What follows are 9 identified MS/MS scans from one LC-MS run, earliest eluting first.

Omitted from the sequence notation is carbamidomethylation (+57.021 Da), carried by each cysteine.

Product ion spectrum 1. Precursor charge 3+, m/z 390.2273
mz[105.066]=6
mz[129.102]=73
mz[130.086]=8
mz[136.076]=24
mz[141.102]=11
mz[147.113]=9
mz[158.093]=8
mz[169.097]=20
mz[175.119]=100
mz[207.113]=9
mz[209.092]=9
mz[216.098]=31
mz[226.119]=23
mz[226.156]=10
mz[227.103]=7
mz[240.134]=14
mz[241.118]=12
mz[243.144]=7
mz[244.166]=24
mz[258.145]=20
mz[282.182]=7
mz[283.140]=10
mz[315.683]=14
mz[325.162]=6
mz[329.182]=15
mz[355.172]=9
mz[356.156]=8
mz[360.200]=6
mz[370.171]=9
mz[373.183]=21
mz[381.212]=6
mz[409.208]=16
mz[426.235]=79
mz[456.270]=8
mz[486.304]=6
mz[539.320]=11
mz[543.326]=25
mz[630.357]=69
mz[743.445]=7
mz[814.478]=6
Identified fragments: 426.235 is b4; 129.102 is y1-H2O; 630.357 is y6; 543.326 is y5; 244.166 is y2; 258.145 is b2; 169.097 is b3-H2O²⁺; 409.208 is b4-NH3; 329.182 is int(AISG); 240.134 is b2-H2O; 315.683 is y6²⁺; 241.118 is b2-NH3; 539.320 is b5; 226.156 is y2-H2O; 147.113 is y1; 209.092 is int(EP-H2O); 456.270 is y9²⁺; 130.086 is y1-NH3; 227.103 is int(EP); 282.182 is int(PAI); 743.445 is y7; 243.144 is int(NK); 486.304 is y4; 814.478 is y8
Proposed peptide: KEPAISGNKPK [very high, 99%]
Elemental formula: C51H89N15O16
Calculated mass: 1167.6612 Da
Organism: Clostridioides difficile

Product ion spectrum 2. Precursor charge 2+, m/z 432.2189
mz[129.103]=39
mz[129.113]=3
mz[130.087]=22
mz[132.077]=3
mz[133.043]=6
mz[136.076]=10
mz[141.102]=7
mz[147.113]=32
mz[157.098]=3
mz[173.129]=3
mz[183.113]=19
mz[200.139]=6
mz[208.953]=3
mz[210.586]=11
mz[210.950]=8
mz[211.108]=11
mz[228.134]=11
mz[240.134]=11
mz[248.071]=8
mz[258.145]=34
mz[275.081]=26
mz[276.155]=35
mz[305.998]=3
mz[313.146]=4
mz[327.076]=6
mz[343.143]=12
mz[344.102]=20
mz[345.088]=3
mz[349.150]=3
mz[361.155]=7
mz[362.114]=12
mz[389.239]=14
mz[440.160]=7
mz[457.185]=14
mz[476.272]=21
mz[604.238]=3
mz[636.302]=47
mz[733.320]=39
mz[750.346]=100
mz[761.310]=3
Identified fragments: 750.346 is y6; 636.302 is y5; 129.103 is y1-H2O; 733.320 is y6-NH3; 276.155 is y2; 258.145 is y2-H2O; 147.113 is y1; 275.081 is int(NC); 130.087 is y1-NH3; 476.272 is y4; 344.102 is int(NCS-H2O); 389.239 is y3; 457.185 is b4-H2O; 362.114 is int(NCS); 343.143 is int(CSI-H2O); 228.134 is b2; 211.108 is b2-NH3; 248.071 is int(CS); 361.155 is int(CSI); 133.043 is Imm-C(cam); 200.139 is a2
Proposed peptide: INCSIEK [very high, 99%]
Elemental formula: C35H62N10O13S
Calculated mass: 862.4219 Da
Organism: Clostridioides difficile

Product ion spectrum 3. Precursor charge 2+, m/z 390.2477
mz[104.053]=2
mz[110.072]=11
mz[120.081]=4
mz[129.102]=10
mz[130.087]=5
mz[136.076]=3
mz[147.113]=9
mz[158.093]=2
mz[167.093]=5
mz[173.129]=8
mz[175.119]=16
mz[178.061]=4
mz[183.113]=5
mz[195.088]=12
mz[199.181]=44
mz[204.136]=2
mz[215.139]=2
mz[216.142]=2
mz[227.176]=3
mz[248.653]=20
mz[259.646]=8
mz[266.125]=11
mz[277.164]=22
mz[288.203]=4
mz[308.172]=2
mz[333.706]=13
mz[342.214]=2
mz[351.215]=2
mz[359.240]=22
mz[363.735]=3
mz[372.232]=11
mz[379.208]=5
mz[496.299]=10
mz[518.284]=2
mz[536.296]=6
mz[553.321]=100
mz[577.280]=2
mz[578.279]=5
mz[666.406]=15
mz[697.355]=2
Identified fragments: 553.321 is y5; 199.181 is a2; 277.164 is y5²⁺; 359.240 is y3; 248.653 is y4²⁺; 175.119 is y1; 666.406 is y6; 333.706 is y6²⁺; 195.088 is int(GH); 266.125 is int(GHA); 110.072 is Imm-H; 496.299 is y4; 536.296 is y5-NH3; 379.208 is int(IGHA); 167.093 is int(GH-CO); 288.203 is y2; 227.176 is b2; 342.214 is y3-NH3; 308.172 is int(IGH); 158.093 is y1-NH3
Proposed peptide: LIGHALR [very high, 99%]
Elemental formula: C35H62N12O8
Calculated mass: 778.4814 Da
Organism: Clostridioides difficile

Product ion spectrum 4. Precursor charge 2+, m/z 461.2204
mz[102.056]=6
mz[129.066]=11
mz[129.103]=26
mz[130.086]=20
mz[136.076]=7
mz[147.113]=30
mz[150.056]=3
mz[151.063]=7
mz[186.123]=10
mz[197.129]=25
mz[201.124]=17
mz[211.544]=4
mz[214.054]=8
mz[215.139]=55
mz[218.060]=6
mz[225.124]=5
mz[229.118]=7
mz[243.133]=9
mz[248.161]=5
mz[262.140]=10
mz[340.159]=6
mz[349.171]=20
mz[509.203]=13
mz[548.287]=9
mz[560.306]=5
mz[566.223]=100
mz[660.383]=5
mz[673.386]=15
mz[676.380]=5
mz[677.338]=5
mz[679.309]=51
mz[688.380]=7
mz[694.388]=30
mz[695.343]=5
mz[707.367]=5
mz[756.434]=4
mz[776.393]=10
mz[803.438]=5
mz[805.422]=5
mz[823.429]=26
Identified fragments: 566.223 is y5; 215.139 is a2; 679.309 is y6; 147.113 is y1; 129.103 is y1-H2O; 130.086 is y1-NH3; 349.171 is y3; 509.203 is y4; 262.140 is y2; 243.133 is b2; 218.060 is int(GC); 102.056 is a1; 340.159 is y6²⁺; 225.124 is b2-H2O
Proposed peptide: EIIGCSDK [very high, 99%]
Elemental formula: C37H64N10O15S
Calculated mass: 920.4273 Da
Organism: Clostridioides difficile

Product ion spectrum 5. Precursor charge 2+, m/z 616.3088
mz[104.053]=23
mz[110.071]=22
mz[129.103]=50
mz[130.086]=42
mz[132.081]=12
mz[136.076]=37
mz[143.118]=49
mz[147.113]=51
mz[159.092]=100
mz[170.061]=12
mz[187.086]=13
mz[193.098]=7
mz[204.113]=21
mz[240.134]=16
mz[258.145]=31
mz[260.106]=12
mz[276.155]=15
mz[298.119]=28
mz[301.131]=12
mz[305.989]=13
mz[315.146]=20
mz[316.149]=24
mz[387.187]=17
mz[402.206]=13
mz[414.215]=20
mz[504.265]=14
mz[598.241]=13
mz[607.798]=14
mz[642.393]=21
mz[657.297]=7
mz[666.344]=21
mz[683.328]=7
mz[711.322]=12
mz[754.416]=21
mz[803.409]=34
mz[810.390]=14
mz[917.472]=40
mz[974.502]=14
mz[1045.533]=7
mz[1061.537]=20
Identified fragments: 159.092 is Imm-W; 147.113 is y1; 129.103 is y1-H2O; 130.086 is y1-NH3; 917.472 is y7; 136.076 is Imm-Y; 258.145 is y2-H2O; 298.119 is b2-NH3; 110.071 is Imm-H; 754.416 is y6; 315.146 is b2; 414.215 is b6²⁺; 387.187 is y3-H2O; 276.155 is y2; 504.265 is y4; 810.390 is b6-NH3; 607.798 is precursor-NH3²⁺; 598.241 is b4-NH3; 301.131 is int(YH); 711.322 is b5-NH3; 1045.533 is y8
Proposed peptide: WQYHLVEEK [very high, 99%]
Elemental formula: C58H82N14O16
Calculated mass: 1230.6033 Da
Organism: Clostridioides difficile

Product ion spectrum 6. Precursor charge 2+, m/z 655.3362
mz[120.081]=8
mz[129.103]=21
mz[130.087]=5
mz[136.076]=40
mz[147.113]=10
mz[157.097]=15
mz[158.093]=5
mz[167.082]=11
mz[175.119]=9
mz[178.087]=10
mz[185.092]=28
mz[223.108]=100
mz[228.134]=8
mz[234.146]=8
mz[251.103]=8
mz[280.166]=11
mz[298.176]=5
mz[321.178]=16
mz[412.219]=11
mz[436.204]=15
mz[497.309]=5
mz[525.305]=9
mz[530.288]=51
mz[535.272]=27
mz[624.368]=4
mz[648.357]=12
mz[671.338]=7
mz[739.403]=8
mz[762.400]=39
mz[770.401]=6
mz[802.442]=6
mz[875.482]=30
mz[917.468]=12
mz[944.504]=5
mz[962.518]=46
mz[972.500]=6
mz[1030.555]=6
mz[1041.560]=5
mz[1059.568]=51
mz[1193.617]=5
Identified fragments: 223.108 is a2; 530.288 is y10²⁺; 1059.568 is y10; 962.518 is y9; 136.076 is Imm-Y; 762.400 is y7; 875.482 is y8; 185.092 is int(PS); 535.272 is y5; 129.103 is y1-H2O; 321.178 is y3; 157.097 is int(PS-CO); 436.204 is y4; 648.357 is y6; 167.082 is int(PS-H2O); 280.166 is int(PSI-H2O); 412.219 is int(PSIN); 147.113 is y1; 525.305 is int(PSINI); 251.103 is b2; 228.134 is int(IN); 234.146 is y2; 130.087 is y1-NH3; 298.176 is int(PSI); 1041.560 is y10-H2O; 944.504 is y9-H2O; 624.368 is int(PSINIV)
Proposed peptide: SYPSINIVDSSK [very high, 99%]
Elemental formula: C57H92N14O21
Calculated mass: 1308.6561 Da
Organism: Clostridioides difficile

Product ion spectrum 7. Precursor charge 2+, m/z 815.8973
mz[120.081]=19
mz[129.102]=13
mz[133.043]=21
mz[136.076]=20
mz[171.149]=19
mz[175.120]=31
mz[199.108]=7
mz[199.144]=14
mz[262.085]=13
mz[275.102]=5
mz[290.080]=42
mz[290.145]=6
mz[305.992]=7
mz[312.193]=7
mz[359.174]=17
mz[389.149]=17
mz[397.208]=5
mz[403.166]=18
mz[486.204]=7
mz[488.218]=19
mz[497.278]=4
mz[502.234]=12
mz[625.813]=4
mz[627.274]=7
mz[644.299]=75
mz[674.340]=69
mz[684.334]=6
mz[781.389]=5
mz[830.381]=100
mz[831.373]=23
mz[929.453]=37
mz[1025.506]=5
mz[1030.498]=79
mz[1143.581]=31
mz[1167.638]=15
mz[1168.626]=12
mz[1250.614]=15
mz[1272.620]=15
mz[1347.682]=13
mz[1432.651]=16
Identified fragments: 830.381 is y6; 1030.498 is y8; 644.299 is y5; 290.080 is int(CE); 929.453 is y7; 175.120 is y1; 1143.581 is y9; 133.043 is Imm-C(cam); 488.218 is b4; 171.149 is a2; 403.166 is int(CEI); 389.149 is int(VCE); 359.174 is b3; 1432.651 is y11; 1272.620 is y10; 199.144 is b2; 262.085 is int(CE-CO); 502.234 is int(VCEI); 627.274 is y5-NH3; 290.145 is y2; 684.334 is b6-H2O
Proposed peptide: VVCEITVWPQEDR [very high, 99%]
Elemental formula: C71H111N19O23S
Calculated mass: 1629.7821 Da
Organism: Clostridioides difficile

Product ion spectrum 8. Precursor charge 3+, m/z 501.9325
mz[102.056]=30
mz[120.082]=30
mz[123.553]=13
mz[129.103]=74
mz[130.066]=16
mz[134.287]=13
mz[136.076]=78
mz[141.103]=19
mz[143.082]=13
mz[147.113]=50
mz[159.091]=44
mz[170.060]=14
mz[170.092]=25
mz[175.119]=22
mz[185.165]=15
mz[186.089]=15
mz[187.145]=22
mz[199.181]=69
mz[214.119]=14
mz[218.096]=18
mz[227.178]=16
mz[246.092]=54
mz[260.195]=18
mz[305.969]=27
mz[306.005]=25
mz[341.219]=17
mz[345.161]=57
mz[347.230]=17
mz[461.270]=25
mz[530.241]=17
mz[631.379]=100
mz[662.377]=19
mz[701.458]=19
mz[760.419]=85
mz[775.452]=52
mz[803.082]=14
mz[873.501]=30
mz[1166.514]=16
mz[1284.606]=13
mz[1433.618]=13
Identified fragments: 631.379 is y6; 760.419 is y7; 129.103 is y1-H2O; 345.161 is b3; 246.092 is b2; 147.113 is y1; 102.056 is Imm-E; 873.501 is y8; 461.270 is y4; 260.195 is y2; 218.096 is a2; 530.241 is b5; 347.230 is y3
Proposed peptide: NMVNATIEGLNSLK [very high, 99%]
Elemental formula: C63H110N18O22S
Calculated mass: 1502.7763 Da
Organism: Clostridioides difficile

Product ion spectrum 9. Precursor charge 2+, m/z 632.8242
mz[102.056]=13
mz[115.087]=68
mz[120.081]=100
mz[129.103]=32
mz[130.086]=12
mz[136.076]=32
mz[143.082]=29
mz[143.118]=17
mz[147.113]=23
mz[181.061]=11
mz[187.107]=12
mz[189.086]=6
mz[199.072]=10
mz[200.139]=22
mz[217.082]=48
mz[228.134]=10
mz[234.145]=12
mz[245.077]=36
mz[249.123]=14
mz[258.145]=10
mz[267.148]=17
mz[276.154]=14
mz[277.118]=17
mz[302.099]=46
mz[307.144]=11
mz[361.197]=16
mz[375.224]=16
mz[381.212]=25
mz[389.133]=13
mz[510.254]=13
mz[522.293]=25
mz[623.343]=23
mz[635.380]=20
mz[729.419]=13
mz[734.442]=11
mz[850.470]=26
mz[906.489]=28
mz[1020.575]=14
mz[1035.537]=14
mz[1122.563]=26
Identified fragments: 120.081 is Imm-F; 217.082 is a2; 302.099 is b3; 245.077 is b2; 129.103 is y1-H2O; 850.470 is y7; 381.212 is y3; 147.113 is y1; 623.343 is y5; 200.139 is int(IN-CO); 277.118 is int(EF); 249.123 is int(EF-CO); 1020.575 is y9; 102.056 is Imm-E; 510.254 is y4; 130.086 is y1-NH3; 234.145 is y2; 228.134 is int(IN)
Proposed peptide: DEGINILEFSK [very high, 99%]
Elemental formula: C56H89N13O20
Calculated mass: 1263.6347 Da
Organism: Clostridioides difficile

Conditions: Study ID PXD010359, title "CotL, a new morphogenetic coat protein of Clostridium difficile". Sampled organism(s): Clostridioides difficile 630. Sample conditions: strain: 630; material: spores; extract: total spore proteins, urea 8 M. Digestion protease: trypsin. The instrument in this experiment was Q Exactive HF; ions were fragmented by HCD.